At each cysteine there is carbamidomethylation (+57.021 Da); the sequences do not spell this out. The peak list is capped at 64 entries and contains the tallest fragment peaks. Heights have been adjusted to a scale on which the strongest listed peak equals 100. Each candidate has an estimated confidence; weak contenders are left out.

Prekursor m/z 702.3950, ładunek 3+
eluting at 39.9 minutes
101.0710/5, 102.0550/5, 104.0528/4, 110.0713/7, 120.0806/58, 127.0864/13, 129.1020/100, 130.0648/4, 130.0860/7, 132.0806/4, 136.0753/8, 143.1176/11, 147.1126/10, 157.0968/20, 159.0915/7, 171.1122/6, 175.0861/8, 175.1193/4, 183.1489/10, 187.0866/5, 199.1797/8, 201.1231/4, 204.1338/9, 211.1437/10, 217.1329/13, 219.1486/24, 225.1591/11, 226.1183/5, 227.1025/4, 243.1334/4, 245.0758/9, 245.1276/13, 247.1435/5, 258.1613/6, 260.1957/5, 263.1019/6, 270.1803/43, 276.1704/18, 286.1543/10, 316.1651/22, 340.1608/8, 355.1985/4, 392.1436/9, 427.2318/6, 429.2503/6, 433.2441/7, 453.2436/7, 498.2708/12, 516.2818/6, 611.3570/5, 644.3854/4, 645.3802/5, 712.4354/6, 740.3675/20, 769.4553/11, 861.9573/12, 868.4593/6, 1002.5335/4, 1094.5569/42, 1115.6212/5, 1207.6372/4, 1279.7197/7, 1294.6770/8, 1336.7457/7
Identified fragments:
m/z 740.3675: y7
m/z 868.4593: y8 +K
m/z 1094.5569: y10 +PE
m/z 1207.6372: y11 +L
m/z 1294.6770: y12 +S
m/z 861.9573: y16^2
m/z 157.0968: b2 +GV
m/z 270.1803: b3 +L
m/z 129.1020: a2
m/z 183.1489: internal IP-CO
m/z 201.1231: internal LS
m/z 211.1437: internal IP
m/z 217.1329: internal PF-CO
m/z 227.1025: internal PE
m/z 245.1276: internal PF
m/z 316.1651: internal PFA
m/z 355.1985: internal PEK
m/z 429.2503: internal IPFA
m/z 516.2818: internal PFALS
m/z 101.0710: imm(Q)
m/z 102.0550: imm(E)
m/z 120.0806: imm(F)
Assignment: GVLIPFALSLPEKPPRGEQG (0.90)
Mods: none | Mass error: -2.3 ppm | Explained intensity: 56% | Bond coverage: 8 of 19 | From protein: Kelch repeat and BTB domain-containing protein 11 (KBTBD11, O94819) | Taxon: Homo sapiens | Observed mass: 2104.163 Da

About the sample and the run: Sample source (organism): Homo sapiens. The sample: run type: fraction series; material: post-mortem brain tissue; clinical group: dementia; fraction: ERLIC fraction 04. Fragmentation by HCD.